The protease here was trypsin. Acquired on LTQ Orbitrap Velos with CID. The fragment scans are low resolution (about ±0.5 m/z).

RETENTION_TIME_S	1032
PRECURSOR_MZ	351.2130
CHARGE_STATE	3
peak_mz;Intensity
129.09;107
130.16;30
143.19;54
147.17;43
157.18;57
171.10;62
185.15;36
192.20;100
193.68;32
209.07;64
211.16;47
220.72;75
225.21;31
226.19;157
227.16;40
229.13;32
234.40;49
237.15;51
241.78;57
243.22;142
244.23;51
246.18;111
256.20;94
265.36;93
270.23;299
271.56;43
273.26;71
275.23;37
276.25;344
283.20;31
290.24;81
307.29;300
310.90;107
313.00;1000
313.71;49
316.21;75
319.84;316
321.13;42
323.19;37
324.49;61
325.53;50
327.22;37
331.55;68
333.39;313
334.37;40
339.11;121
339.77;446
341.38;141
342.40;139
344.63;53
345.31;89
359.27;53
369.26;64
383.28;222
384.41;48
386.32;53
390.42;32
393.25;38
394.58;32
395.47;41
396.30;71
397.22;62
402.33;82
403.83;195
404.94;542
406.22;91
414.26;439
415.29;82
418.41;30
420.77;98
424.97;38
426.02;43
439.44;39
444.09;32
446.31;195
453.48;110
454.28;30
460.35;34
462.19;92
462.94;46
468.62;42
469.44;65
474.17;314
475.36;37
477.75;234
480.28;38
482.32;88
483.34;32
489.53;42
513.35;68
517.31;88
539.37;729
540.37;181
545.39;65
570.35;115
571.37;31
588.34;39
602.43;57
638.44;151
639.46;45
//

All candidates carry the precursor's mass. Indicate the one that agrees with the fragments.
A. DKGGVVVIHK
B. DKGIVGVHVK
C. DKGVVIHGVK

Answer: B
Totals of matched b and y ions: 8 for A, 18 for B and 8 for C.

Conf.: very strong, 99%
Annotation: 147.17 y1, 246.18 y2, 383.28 y3, 192.20 y3++, 482.32 y4, 539.37 y5, 638.44 y6, 319.84 y6++, 404.94 y8++, 313.00 y9+++, 414.26 b4, 513.35 b5, 570.35 b6, 403.83 b8++, 453.48 b9++, 129.09 y1-H2O, 226.19 b2-H2O, 270.23 y5++ or y8+++, 345.31 p-H2O+++, 384.41 y3 iso1, 415.29 b4 iso1, 483.34 y4 iso1, 540.37 y5 iso1, 571.37 b6 iso1, 639.46 y6 iso1